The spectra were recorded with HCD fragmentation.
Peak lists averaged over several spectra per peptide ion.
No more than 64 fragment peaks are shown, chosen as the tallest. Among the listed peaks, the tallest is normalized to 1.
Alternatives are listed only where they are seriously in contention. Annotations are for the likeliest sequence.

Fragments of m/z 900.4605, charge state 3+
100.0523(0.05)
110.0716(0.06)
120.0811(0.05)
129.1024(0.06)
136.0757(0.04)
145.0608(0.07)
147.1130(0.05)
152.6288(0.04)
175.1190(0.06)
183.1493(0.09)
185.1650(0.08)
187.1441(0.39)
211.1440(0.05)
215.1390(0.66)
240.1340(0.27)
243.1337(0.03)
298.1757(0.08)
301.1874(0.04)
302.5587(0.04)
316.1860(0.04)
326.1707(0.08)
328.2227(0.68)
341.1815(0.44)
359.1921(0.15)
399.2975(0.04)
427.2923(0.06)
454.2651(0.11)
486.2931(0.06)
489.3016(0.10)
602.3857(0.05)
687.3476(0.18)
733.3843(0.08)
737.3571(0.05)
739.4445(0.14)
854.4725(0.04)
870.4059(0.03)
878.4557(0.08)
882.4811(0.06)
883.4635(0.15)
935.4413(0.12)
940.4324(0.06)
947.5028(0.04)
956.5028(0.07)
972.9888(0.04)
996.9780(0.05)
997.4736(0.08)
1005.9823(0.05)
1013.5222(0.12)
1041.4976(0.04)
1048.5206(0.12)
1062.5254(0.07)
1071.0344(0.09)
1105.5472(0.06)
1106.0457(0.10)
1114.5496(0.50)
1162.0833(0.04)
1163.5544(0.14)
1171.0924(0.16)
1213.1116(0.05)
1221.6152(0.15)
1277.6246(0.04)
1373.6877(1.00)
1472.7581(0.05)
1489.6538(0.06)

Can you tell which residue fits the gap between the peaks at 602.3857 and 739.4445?
That is a gap of 137.0588, so it matches histidine (H) (residue mass 137.0589).

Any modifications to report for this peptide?
Yes, it bears carbamylation on the N-terminus.

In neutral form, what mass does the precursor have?
Neutral mass: 2698.360 Da; formula: (m/z − 1.00728) × 3.

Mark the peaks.
147.1130 -> y1 | 489.3016 -> y5 | 602.3857 -> y6 | 739.4445 -> y7 | 854.4725 -> y8 | 878.4557 -> y16++ | 956.5028 -> y18++ | 1013.5222 -> y19++ | 1071.0344 -> y20++ | 1114.5496 -> y21++ | 1171.0924 -> y22++ | 1221.6152 -> y23++ | 145.0608 -> b1 | 359.1921 -> b3 | 1106.0457 -> b20++ | 129.1024 -> y1-H2O | 947.5028 -> y18-H2O++ | 1062.5254 -> y20-NH3++ | 1105.5472 -> y21-H2O++ | 1162.0833 -> y22-H2O++ | 1213.1116 -> y23-NH3++ | 240.1340 -> b2-H2O | 341.1815 -> b3-H2O | 454.2651 -> b4-H2O | 328.2227 -> internal-LTI | 110.0716 -> Imm-H

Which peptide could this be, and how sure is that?
  (+43.01)-TLTISDNGVGMTRDEVIDHLGTIAK (confidence 99%)